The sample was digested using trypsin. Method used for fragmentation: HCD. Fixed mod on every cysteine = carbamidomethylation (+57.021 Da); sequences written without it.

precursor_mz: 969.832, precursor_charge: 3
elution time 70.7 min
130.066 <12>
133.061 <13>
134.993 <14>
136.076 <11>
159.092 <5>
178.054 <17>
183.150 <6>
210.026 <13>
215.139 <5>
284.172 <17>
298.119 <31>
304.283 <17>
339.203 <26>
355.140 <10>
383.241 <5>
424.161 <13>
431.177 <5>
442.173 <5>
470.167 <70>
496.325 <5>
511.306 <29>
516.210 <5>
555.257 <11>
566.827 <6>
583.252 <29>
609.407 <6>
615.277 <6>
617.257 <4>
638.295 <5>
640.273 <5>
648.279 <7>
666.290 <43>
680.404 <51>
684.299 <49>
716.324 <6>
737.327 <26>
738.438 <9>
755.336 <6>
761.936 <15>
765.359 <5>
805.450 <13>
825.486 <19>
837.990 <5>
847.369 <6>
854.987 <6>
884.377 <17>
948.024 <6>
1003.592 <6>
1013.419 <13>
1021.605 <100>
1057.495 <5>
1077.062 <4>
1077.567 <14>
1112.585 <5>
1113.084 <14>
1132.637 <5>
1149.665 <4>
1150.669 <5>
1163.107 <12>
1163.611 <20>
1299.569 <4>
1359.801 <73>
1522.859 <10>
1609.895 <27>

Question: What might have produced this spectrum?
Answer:
  [Gln->pyro-Glu]-QWGDLTAEEWVSYPLQPVTDLLVHK | 90%

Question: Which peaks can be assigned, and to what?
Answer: y2+ (284.172) | y3+ (383.241) | y4+ (496.325) | y5+ (609.407) | y7+ (825.486) | y9+ (1021.605) | y9++ (511.306) | y10+ (1149.665) | y12+ (1359.801) | y12++ (680.404) | y13+ (1522.859) | y13++ (761.936) | y14+ (1609.895) | y14++ (805.450) | y15++ (854.987) | y16++ (948.024) | y18++ (1077.062) | y19++ (1112.585) | y20++ (1163.107) | b2+ (298.119) | b3+ (355.140) | b4+ (470.167) | b5+ (583.252) | b6+ (684.299) | b7+ (755.336) | b8+ (884.377) | b9+ (1013.419) | y9-H2O+ (1003.592) | y10-NH3+ (1132.637) | y10-NH3++ (566.827) | b6-H2O+ (666.290) | b7-H2O+ (737.327) | a4+ (442.173) | a5+ (555.257) | int LT (215.139) | int PLQ (339.203) | int TAEE (431.177) | int AEEW (516.210) | imm. Y (136.076) | imm. W (159.092) | y10+ M+1 (1150.669) | y20++ M+1 (1163.611)

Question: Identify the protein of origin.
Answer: Zinc finger protein 436 (ZNF436, Q9C0F3), residues 105 to 129.

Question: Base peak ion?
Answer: Peak at m/z 1021.605, assigned y9+: the last 9 residues (PVTDLLVHK), charge 1+.

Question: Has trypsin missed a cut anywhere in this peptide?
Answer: None present.

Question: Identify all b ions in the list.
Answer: b2, b3, b4, b5, b6, b7, b8 and b9.